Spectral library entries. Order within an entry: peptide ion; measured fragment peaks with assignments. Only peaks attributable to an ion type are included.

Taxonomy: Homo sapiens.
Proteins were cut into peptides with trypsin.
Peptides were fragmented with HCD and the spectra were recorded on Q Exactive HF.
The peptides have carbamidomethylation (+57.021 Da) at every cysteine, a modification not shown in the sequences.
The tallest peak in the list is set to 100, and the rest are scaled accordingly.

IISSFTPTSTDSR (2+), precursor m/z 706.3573
120.081  17 "Imm-F"
175.119  12 "y(1)"
199.180  100 "a(2)"
227.175  47 "b(2)"
249.121  10 "internal FT"
262.151  46 "y(2)"
296.198  5 "b(3)-H2O"
314.207  8 "b(3)"
382.182  8 "y(7)^2+"
435.226  6 "internal ISSF"
584.270  6 "y(11)-H2O^2+"
666.300  5 "y(6)"
763.357  79 "y(7)"
864.407  31 "y(8)"
1011.474  16 "y(9)"
1185.546  53 "y(11)"
How sure: almost certain